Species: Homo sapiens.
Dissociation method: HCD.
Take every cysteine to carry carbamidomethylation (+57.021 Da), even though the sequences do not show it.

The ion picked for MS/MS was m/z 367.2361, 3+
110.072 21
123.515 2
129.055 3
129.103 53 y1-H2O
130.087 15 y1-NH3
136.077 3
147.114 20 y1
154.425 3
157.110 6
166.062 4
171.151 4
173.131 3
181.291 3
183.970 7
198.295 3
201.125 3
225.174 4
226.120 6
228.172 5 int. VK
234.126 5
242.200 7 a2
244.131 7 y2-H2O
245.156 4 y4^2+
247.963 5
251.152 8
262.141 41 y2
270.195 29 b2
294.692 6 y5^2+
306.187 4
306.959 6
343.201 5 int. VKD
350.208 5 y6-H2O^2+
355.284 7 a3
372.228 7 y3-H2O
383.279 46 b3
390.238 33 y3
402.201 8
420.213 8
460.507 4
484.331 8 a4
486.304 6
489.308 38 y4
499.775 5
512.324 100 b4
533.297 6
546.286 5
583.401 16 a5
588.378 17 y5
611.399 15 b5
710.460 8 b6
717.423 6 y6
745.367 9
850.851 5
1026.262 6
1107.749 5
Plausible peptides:
- RILEVVKDK (prob. 99%)
Mods: none | Formula: C49H90N14O14 | Calculated monoisotopic mass: 1098.6761 Da | Precursor error: +9.4 ppm | Source protein: Cytochrome c oxidase subunit 5A, mitochondrial (COX5A, P20674) | Protein positions: 107-115 | Species: Homo sapiens